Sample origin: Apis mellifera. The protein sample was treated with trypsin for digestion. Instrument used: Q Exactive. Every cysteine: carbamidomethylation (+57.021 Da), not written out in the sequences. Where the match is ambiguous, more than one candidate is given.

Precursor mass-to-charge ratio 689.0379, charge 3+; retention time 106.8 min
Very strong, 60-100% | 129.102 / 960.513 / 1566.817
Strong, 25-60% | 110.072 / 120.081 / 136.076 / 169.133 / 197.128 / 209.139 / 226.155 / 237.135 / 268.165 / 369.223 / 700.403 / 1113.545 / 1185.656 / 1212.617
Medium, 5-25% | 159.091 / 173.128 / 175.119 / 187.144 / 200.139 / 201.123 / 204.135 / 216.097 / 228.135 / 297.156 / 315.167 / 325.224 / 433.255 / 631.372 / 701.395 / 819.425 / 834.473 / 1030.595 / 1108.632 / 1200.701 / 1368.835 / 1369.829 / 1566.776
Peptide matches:
1. VTNIAPGTVVTDMITNVLGK with a sodium ion in place of a proton (+21.982 Da); the site is not settled	0.40
Assignments:
129.10: y1-H2O
1566.82: y15
1113.55: y10
1212.62: y11
819.43: y16^2+
315.17: b3
204.14: y2
297.16: b3-H2O
173.13: a2
201.12: b2
631.37: y6